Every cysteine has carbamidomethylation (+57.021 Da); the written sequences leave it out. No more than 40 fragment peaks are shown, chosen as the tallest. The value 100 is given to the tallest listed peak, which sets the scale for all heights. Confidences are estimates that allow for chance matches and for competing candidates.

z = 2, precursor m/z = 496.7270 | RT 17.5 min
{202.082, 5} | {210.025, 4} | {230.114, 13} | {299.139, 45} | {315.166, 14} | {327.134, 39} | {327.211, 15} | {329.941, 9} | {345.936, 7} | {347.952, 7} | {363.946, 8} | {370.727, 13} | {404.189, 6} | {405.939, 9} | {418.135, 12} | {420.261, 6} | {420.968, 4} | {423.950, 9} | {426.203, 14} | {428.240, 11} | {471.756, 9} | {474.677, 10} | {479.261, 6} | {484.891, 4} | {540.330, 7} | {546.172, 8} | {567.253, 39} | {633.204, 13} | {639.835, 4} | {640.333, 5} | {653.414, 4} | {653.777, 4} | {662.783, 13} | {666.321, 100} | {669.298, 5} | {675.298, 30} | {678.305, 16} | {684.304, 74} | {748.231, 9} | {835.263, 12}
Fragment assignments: [(299.14, "a2"), (327.13, "b2"), (404.19, "y3"), (426.20, "b3"), (567.25, "y4"), (666.32, "y5")]
Interpretation: YYVYNDR
Certainty: good, 90%
Chemical formula: C46H61N11O14
Explained intensity: 39%
Backbone bonds with an ion: 3 of 6
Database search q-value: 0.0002
Precursor neutral mass: 991.439 Da
Residues the ladder does not order: N5-R7

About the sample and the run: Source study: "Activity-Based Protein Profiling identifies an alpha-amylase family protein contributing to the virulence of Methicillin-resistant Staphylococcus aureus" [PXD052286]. This sample is of Staphylococcus aureus origin. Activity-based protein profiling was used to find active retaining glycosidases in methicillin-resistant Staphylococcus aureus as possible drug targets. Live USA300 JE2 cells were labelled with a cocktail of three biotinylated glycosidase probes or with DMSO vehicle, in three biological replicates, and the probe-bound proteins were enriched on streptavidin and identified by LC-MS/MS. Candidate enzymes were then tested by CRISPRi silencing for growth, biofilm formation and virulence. Experimental condition: strain: USA300 JE2; material: cells; medium: tryptic soy agar with 100 mM MgCl2; time: 24 h growth; extract: streptavidin enrichment of probe-labelled proteins. Peptides were produced with trypsin as the protease. Fragmentation: CID; instrument: LTQ Orbitrap.